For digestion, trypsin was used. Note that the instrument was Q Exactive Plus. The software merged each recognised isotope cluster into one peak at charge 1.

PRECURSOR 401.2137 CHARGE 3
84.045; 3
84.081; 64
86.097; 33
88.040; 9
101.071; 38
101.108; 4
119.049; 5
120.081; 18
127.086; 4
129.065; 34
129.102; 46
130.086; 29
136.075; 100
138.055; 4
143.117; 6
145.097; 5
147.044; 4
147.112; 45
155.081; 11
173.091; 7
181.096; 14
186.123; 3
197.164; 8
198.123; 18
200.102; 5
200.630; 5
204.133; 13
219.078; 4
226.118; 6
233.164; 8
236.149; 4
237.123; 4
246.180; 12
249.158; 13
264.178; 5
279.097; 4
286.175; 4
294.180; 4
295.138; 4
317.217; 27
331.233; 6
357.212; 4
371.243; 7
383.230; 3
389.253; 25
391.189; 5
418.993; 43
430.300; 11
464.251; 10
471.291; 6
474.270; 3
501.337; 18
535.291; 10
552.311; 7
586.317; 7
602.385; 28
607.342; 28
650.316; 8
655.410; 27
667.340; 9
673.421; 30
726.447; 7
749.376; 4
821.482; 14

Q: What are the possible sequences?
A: KFIYDAM[Oxidation]AVK
Assignment confidence: 0.99

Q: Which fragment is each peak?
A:
| m/z | ion |
|---|---|
| 84.081 | immonium K-NH3 |
| 86.097 | immonium L/I |
| 88.040 | immonium D |
| 101.108 | a1 |
| 120.081 | immonium F |
| 129.102 | y1-H2O |
| 130.086 | y1-NH3 |
| 136.075 | immonium Y |
| 147.112 | y1 |
| 186.123 | b3-H2O++ |
| 246.180 | y2 |
| 317.217 | y3 |
| 371.243 | b3-H2O |
| 389.253 | b3 |
| 464.251 | y4 |
| 471.291 | y5-CH4SO |
| 535.291 | y5 |
| 552.311 | b4 |
| 586.317 | y6-CH4SO |
| 650.316 | y6 |
| 667.340 | b5 |
| 749.376 | y7-CH4SO |

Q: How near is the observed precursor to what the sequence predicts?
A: m/z (calc) = 401.2144; error = -1.7 ppm.